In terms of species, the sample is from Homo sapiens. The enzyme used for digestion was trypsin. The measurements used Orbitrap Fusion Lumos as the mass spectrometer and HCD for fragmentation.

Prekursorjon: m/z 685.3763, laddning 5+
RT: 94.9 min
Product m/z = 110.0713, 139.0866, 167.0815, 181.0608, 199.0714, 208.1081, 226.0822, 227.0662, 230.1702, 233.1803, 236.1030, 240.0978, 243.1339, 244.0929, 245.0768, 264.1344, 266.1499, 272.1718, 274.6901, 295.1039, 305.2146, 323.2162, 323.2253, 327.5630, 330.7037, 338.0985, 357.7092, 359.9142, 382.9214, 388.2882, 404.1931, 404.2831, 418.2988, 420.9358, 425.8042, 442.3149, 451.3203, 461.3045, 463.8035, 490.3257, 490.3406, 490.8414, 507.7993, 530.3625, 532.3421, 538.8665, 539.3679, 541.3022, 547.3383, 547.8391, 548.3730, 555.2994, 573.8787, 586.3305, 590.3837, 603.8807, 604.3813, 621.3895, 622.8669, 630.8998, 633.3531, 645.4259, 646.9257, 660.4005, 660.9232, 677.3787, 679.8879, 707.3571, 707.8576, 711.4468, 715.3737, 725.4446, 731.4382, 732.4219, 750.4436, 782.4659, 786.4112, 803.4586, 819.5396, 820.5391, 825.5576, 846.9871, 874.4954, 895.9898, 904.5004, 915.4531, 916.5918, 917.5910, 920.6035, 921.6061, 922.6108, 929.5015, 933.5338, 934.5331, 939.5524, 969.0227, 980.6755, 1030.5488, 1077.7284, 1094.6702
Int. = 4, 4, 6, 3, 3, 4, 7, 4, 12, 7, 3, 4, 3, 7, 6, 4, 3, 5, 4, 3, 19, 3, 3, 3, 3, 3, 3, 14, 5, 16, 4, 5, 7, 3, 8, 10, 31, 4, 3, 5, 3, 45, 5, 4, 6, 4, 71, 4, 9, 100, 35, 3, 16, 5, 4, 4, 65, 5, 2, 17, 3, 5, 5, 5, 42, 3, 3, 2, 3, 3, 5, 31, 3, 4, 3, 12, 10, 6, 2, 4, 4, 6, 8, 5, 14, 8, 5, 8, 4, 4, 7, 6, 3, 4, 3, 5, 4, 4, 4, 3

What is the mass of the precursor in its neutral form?
Taking the proton mass 1.00728 off the m/z and then multiplying by 5 gives 3421.845 Da.

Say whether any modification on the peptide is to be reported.
Yes, report a TMTpro tag on the N-terminus, a TMTpro tag on K2, phosphorylation on S14, a TMTpro tag on K17 and a TMTpro tag on K18.

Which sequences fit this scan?
* [TMTpro]-LK[TMTpro]EDILENEDEQNS[Phospho]PPK[TMTpro]K[TMTpro]: 99%

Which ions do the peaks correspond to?
547.8391: b4 2+, 539.3679: y4 2+, 604.3813: b5 2+, 490.8414: y3 2+, 660.9232: b6 2+, 725.4446: b7 2+, 451.3203: y1, 305.2146: whole tag, 630.8998: y6-H3PO4 2+, 573.8787: y5-H3PO4 2+, 904.5004: b10 2+, 359.9142: y4 3+, 782.4659: b8 2+, 442.3149: y2 2+, 425.8042: b2 2+, 226.0822: internal-EN-H2O, 244.0929: internal-EN, 418.2988: b1, 846.9871: b9 2+, 245.0768: internal-ED, 490.3257: b3 2+, 895.9898: b10-NH3 2+, 969.0227: b11 2+, 227.0662: internal-ED-H2O, 980.6755: y3, 530.3625: internal-PK[TMTpro], 1077.7284: y4, 677.3787: internal-K[TMTpro]ED, 679.8879: y6 2+, 327.5630: y3 3+, 1094.6702: b4, 243.1339: internal-LE, 622.8669: y5 2+

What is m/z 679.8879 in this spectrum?
The ion y6 2+ accounts for m/z 679.8879: the last 6 residues (NSPPKK), charge 2+.

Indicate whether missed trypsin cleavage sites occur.
2 found, after K2 and K17.

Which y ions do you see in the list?
y1, y2, y3, y4, y5 and y6.

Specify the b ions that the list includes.
b1, b2, b3, b4, b5, b6, b7, b8, b9, b10 and b11.